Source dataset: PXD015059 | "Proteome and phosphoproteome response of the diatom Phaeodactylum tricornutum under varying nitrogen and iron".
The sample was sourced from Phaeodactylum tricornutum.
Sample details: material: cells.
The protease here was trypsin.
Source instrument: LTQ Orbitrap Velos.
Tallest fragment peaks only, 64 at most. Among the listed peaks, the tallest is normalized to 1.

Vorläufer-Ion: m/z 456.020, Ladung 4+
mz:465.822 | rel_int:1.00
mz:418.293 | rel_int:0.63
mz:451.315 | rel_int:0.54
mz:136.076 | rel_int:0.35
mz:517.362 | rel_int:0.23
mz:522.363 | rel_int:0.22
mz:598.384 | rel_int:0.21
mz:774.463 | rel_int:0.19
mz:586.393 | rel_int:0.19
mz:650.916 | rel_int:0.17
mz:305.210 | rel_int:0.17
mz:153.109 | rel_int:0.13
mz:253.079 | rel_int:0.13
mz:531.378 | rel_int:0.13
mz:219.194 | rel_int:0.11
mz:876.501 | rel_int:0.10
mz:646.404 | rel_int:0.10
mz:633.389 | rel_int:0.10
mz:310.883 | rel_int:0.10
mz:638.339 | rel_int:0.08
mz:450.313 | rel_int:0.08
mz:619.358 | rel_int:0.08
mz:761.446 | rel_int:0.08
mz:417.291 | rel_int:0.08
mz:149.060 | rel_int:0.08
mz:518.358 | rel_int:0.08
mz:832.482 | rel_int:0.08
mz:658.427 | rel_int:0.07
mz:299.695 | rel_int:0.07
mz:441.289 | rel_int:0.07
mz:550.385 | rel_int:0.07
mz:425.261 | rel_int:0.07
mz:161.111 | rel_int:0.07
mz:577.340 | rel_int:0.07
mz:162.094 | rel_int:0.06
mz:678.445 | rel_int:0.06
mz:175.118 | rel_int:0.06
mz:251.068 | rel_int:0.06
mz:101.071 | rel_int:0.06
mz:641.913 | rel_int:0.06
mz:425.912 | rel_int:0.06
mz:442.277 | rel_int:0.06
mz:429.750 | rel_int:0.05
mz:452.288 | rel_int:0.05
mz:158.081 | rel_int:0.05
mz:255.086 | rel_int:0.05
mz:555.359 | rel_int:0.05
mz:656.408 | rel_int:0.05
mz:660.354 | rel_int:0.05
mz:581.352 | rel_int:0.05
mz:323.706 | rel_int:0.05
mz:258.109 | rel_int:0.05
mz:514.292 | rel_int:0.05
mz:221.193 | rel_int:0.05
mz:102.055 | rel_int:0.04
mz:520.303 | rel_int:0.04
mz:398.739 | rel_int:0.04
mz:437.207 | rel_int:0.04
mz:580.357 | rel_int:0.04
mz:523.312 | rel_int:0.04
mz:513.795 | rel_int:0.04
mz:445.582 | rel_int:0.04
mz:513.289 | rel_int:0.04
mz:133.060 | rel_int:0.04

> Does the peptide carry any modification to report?
Yes, this peptide carries an iTRAQ 8-plex tag on the N-terminus and an iTRAQ 8-plex tag on K11.

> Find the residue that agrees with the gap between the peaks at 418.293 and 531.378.
The two peaks differ by 113.085; this matches leucine or isoleucine (L/I), residue mass 113.084.

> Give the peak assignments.
451.315 -> y1 | 598.384 -> y2 | 299.695 -> y2^2 | 761.446 -> y3 | 832.482 -> y4 | 418.293 -> b1 | 531.378 -> b2 | 876.501 -> b6 | 581.352 -> y2-17 | 136.076 -> imm(Y) | 305.210 -> whole tag

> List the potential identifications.
- (+304.21)-LISNSGIAYFK(+304.21) [99%]

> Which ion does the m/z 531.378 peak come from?
The peak at m/z 531.378 is the ion b2, which here means the first 2 residues (LI), charge 1+.